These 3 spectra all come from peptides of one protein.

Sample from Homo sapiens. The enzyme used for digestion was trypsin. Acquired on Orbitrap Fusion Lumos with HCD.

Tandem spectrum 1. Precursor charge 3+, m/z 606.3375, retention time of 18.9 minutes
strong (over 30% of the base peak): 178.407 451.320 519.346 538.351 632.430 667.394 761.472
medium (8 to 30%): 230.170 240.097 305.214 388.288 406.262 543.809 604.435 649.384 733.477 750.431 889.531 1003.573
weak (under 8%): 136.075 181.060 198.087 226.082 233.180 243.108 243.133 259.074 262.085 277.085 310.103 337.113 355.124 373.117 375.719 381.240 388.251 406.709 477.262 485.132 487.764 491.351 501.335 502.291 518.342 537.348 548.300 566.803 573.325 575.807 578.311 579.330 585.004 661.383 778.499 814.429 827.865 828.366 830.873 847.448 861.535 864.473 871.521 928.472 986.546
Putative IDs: {"(tmtpro)-TLLEQNM(ox)ESK(tmtpro)": "very high, 99%"}
Fragment matches: QN internal (243.108) | LE internal (243.133) | M(ox)E-H2O internal (259.074) | NM(ox) internal (262.085) | M(ox)E internal (277.085) | intact tag (305.214) | b1 (406.262) | y1 (451.320) | a2 (491.351) | b2-H2O (501.335) | b2 (519.346) | y2 (538.351) | precursor-CH4SO^3+ (585.004) | a3 (604.435) | b3 (632.430) | y3-H2O (649.384) | y3 (667.394) | a4 (733.477) | y4-CH4SO (750.431) | b4 (761.472) | y4 (814.429) | a5 (861.535) | y5-CH4SO (864.473) | b5-H2O (871.521) | b5 (889.531) | y5 (928.472) | b6-NH3 (986.546) | b6 (1003.573)

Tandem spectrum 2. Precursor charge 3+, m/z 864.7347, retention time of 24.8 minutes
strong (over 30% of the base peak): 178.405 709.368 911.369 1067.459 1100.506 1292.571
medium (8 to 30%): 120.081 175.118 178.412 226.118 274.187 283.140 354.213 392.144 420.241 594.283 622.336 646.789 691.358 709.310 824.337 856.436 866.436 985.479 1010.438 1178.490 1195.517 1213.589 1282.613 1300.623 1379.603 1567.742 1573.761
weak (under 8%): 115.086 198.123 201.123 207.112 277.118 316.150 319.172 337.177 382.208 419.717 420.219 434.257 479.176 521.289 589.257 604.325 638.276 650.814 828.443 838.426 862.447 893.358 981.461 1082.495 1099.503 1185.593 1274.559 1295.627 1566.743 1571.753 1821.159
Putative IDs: {"(tmtpro)-DTTSFEDISPQGVSDDSSTGSR": "very high, 99%"}
Fragment matches: immonium F (120.081) | y1 (175.118) | PQ-CO internal (198.123) | IS internal (201.123) | PQ internal (226.118) | FE internal (277.118) | PQG internal (283.140) | DIS internal (316.150) | y3 (319.172) | PQGV internal (382.208) | FED internal (392.144) | y4 (420.219) | b1 (420.241) | SFED internal (479.176) | b2 (521.289) | y12-H2O^2+ (589.257) | y6 (594.283) | b3-H2O (604.325) | b3 (622.336) | y13-NH3^2+ (638.276) | y13^2+ (646.789) | b4-H2O (691.358) | y7 (709.310) | b4 (709.368) | y8 (824.337) | a5 (828.443) | b5-H2O (838.426) | b5 (856.436) | y9-H2O (893.358) | y9 (911.369) | b6 (985.479) | y10 (1010.438) | y11 (1067.459) | b7-H2O (1082.495) | b7 (1100.506) | y12-NH3 (1178.490) | a8 (1185.593) | y12 (1195.517) | b8 (1213.589) | y13-H2O (1274.559) | b9-H2O (1282.613) | y13 (1292.571) | b9 (1300.623) | y14 (1379.603)

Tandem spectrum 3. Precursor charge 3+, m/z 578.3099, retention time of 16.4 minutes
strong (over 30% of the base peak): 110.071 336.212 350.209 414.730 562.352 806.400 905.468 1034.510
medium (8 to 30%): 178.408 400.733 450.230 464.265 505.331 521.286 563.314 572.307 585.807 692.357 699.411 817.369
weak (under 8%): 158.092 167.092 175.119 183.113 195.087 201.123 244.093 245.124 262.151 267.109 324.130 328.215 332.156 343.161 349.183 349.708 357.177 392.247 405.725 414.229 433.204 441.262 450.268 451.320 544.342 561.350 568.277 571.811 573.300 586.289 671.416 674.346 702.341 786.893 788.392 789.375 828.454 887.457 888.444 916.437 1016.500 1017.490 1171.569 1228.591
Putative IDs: {"(tmtpro)-SLGHEVNELTSSR": "very high, 99%"}
Fragment matches: immonium H (110.071) | y1-NH3 (158.092) | GH-CO internal (167.092) | y1 (175.119) | GH internal (195.087) | NE internal (244.093) | y2-NH3 (245.124) | y2 (262.151) | HE internal (267.109) | GHE internal (324.130) | y3-NH3 (332.156) | EVN internal (343.161) | y3 (349.183) | b4^2+ (350.209) | NEL internal (357.177) | b1 (392.247) | b5-H2O^2+ (405.725) | b5^2+ (414.730) | y4-NH3 (433.204) | y4 (450.230) | b6^2+ (464.265) | b2 (505.331) | b7^2+ (521.286) | b3-H2O (544.342) | b3 (562.352) | y5 (563.314) | precursor-H2O^3+ (572.307) | b8^2+ (585.807) | y10^2+ (586.289) | a4 (671.416) | y6-H2O (674.346) | y6 (692.357) | b4 (699.411) | y7-H2O (788.392) | y7-NH3 (789.375) | y7 (806.400) | b5 (828.454) | y8-H2O (887.457) | y8-NH3 (888.444) | y8 (905.468) | y9-H2O (1016.500) | y9-NH3 (1017.490) | y9 (1034.510) | y10 (1171.569) | y11 (1228.591)

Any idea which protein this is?
Girdin (CCDC88A, Q3V6T2).